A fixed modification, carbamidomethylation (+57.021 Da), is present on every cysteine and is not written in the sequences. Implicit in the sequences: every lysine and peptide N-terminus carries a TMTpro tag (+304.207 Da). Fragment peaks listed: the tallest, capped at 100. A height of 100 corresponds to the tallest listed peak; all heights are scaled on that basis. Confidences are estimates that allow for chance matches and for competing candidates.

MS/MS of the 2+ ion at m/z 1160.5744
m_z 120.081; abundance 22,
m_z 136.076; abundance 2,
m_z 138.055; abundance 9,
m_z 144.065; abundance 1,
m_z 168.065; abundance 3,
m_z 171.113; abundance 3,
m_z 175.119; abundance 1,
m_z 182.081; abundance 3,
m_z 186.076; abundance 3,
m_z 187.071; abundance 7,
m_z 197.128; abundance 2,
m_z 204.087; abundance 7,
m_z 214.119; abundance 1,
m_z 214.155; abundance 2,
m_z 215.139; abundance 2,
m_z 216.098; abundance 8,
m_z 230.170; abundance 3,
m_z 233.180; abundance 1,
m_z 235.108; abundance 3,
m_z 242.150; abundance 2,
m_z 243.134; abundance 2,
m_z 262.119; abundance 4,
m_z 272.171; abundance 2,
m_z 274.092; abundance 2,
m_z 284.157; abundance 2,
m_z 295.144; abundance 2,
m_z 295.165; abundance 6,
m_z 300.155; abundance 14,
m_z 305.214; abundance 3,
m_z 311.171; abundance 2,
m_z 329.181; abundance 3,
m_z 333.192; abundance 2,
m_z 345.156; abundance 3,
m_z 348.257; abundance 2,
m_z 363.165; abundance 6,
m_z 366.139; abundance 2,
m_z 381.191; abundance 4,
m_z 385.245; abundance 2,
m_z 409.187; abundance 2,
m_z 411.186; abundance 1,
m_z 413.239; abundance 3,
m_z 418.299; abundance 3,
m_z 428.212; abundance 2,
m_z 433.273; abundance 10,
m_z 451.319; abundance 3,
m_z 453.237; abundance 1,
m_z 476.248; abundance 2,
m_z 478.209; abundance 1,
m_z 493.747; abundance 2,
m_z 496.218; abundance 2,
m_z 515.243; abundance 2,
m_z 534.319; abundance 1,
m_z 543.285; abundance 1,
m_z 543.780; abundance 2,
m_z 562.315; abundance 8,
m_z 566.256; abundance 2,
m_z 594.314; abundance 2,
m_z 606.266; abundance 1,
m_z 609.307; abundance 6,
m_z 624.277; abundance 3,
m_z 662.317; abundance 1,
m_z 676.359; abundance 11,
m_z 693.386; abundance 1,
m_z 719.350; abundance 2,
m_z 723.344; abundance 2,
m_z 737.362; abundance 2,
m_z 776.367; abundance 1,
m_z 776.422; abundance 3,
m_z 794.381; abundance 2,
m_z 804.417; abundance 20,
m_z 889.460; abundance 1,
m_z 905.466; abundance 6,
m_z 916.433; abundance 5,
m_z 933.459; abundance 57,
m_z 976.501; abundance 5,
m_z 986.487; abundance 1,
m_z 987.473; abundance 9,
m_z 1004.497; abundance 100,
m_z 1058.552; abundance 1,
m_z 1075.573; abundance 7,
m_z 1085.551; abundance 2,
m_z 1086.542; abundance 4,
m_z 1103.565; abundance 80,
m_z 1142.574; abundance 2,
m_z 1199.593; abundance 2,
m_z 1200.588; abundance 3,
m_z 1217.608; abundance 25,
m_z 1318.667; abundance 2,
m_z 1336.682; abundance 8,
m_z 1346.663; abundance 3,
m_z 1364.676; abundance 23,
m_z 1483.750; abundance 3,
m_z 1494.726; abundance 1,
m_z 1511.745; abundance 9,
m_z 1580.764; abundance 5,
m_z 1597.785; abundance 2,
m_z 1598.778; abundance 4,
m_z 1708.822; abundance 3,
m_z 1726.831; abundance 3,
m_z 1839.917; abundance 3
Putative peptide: QENQEAVGGFFSQIGELY
Estimated probability: 99%
PTMs: only the fixed ones; Elemental formula: C98[13C]7H155N23[15N]2O34; Calculated monoisotopic mass: 2319.1344 Da; Precursor error: -0.1 ppm; Intensity explained: 85%; Bonds covered: 15 of 17; Protein match: Nipsnap homolog 1 (Nipsnap1, A0A8I6ALY8); Taxon: Rattus norvegicus; Observed mass: 2319.134 Da
Fragment ions: 120.081 [imm. F] | 136.076 [imm. Y] | 171.113 [int(AV)] | 182.081 [y1] | 187.071 [int(GE)] | 214.119 [int(VGG)] | 214.155 [int(QI-CO)] | 215.139 [int(EL-CO)] | 216.098 [int(SQ)] | 235.108 [int(FS)] | 242.150 [int(QI)] | 243.134 [int(EL)] | 262.119 [int(GGF)] | 295.144 [int(FF)] | 295.165 [y2] | 300.155 [int(EAV)] | 305.214 [cleaved tag] | 311.171 [int(SQI-H2O)] | 329.181 [int(SQI)] | 345.156 [int(FSQ-H2O)] | 363.165 [int(FSQ)] | 409.187 [int(GGFF)] | 413.239 [int(IGEL)] | 428.212 [int(QEAV)] | 433.273 [b1] | 476.248 [int(FSQI)] | 534.319 [a2] | 562.315 [b2] | 594.314 [y5] | 676.359 [b3] | 776.422 [a4] | 804.417 [b4] | 905.466 [a5] | 916.433 [b5-NH3] | 933.459 [b5] | 976.501 [a6] | 986.487 [b6-H2O] | 987.473 [b6-NH3] | 1004.497 [b6] | 1075.573 [a7] | 1085.551 [b7-H2O] | 1086.542 [b7-NH3] | 1103.565 [b7] | 1142.574 [b8-H2O] | 1199.593 [b9-H2O] | 1200.588 [b9-NH3] | 1217.608 [b9] | 1336.682 [a10] | 1346.663 [b10-H2O] | 1364.676 [b10] | 1483.750 [a11] | 1494.726 [b11-NH3] | 1511.745 [b11] | 1580.764 [b12-H2O] | 1598.778 [b12] | 1708.822 [b13-H2O] | 1726.831 [b13] | 1839.917 [b14]

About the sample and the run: Species: Rattus norvegicus. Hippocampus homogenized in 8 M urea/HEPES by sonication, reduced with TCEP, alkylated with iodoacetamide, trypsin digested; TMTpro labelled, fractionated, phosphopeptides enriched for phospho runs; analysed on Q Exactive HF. Sample conditions: material: hippocampus; time: aged (70 weeks old at start); tmt mix: ethanol gavage and water gavage rats; fraction: 20. Proteins were digested with trypsin. The mass spectrometer used for acquisition was Q Exactive HF.